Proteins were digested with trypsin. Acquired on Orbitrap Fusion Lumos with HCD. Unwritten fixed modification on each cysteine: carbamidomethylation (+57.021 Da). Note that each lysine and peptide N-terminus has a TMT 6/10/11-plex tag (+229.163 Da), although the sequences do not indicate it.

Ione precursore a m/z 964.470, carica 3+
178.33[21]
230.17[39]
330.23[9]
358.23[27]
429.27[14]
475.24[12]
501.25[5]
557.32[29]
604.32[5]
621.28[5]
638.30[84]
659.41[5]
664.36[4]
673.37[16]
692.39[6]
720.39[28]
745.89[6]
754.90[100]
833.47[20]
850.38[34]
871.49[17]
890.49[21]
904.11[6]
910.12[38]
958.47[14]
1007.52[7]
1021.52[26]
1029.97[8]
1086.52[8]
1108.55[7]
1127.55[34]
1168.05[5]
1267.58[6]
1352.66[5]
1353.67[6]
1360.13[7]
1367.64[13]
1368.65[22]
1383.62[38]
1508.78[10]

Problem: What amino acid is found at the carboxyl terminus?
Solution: Tyrosine [Y].

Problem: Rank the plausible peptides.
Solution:
- QAQYLGMSCDGPFKPDHYRY - almost certain

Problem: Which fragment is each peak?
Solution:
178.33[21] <?>
230.17[39] <whole tag>
330.23[9] <a1>
358.23[27] <b1>
429.27[14] <b2>
475.24[12] <?>
501.25[5] <y3>
557.32[29] <b3>
604.32[5] <y7^2>
621.28[5] <y4-NH3>
638.30[84] <y4>
659.41[5] <internal-GPFK>
664.36[4] <?>
673.37[16] <?>
692.39[6] <a4>
720.39[28] <b4>
745.89[6] <y10-H2O^2>
754.90[100] <y10^2>
833.47[20] <b5>
850.38[34] <y6>
871.49[17] <?>
890.49[21] <b6>
904.11[6] <?>
910.12[38] <?>
958.47[14] <p-H2O^3>
1007.52[7] <?>
1021.52[26] <?>
1029.97[8] <y15^2>
1086.52[8] <y16^2>
1108.55[7] <?>
1127.55[34] <b16^2>
1168.05[5] <y17^2>
1267.58[6] <y19^2>
1352.66[5] <?>
1353.67[6] <?>
1360.13[7] <?>
1367.64[13] <?>
1368.65[22] <?>
1383.62[38] <b10>
1508.78[10] <y10>

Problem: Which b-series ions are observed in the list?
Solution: b1, b2, b3, b4, b5, b6, b10 and b16.